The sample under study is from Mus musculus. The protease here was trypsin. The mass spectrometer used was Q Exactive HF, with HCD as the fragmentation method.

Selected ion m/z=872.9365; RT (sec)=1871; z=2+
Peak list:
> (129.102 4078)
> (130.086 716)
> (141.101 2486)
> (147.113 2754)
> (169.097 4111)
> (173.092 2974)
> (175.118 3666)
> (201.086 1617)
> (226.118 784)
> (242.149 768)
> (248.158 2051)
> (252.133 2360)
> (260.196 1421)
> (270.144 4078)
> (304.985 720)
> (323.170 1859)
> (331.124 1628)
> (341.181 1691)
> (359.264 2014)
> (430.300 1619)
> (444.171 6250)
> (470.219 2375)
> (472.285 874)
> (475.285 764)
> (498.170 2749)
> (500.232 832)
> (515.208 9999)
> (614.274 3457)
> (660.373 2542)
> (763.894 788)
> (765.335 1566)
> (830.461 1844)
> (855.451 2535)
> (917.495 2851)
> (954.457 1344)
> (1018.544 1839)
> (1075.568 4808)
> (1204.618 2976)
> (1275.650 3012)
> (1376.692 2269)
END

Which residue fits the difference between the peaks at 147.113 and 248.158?
It works out to 101.045, which fits threonine (T) (residue mass 101.048).

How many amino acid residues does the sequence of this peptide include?
18 residues long.

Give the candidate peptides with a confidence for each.
AEPATAEGTSGLGQQVTK
How sure: 99%

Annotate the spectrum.
147.113,y1
248.158,y2
475.285,y4
660.373,y6
830.461,y8
917.495,y9
1018.544,y10
1075.568,y11
1204.618,y12
1275.650,y13
1376.692,y14
201.086,b2
470.219,b5
129.102,y1-H2O
130.086,y1-NH3
763.894,y16-H2O++
173.092,a2
270.144,a3
141.101,int PA-CO
169.097,int PA
341.181,int PATA

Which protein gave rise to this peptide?
Scm polycomb group protein like 2 (Scml2, B1AVB2), residues 2 to 19.

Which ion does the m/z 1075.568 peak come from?
At m/z 1075.568: y11, corresponding to the last 11 residues (GTSGLGQQVTK), charge 1+.

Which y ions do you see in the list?
y1, y2, y4, y6, y8, y9, y10, y11, y12, y13 and y14.